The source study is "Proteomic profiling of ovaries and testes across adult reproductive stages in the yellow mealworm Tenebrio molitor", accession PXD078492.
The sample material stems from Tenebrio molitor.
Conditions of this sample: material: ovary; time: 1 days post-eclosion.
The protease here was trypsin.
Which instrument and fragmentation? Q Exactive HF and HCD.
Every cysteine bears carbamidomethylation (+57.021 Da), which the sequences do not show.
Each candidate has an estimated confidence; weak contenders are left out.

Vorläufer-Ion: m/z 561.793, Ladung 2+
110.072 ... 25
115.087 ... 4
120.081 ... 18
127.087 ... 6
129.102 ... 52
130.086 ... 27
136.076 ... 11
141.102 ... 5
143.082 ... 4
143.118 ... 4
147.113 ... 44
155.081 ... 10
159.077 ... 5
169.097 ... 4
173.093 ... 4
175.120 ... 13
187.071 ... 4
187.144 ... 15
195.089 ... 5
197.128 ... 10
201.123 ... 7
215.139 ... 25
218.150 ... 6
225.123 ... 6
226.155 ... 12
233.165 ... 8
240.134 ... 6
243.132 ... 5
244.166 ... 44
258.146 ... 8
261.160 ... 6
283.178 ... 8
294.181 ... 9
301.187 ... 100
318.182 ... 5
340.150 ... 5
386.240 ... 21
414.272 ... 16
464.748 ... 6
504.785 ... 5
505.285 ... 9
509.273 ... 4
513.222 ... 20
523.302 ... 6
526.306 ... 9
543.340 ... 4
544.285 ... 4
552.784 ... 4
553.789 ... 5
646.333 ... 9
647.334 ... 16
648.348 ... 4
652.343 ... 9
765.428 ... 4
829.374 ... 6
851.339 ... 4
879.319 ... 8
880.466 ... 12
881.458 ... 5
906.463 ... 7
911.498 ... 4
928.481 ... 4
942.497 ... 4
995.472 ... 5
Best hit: ELDIEHPAAK
How sure: confident
Chemical formula: C49H79N13O17; Backbone bonds with an ion: 7 of 9; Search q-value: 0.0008; Protein match: T-complex protein 1 subunit theta (GEV33_013125, A0A8J6H7I4); Observed mass: 1121.571 Da
Identified fragments: 129.102 = y1-H2O, 147.113 = y1, 130.086 = y1-NH3, 215.139 = a2, 110.072 = imm(H), 386.240 = y4, 652.343 = y6, 201.123 = y2-NH3, 218.150 = y2, 523.302 = y5, 225.123 = b2-H2O, 240.134 = internal PAA, 340.150 = b3-H2O, 243.132 = b2, 765.428 = y7, 552.784 = parent-H2O(2+)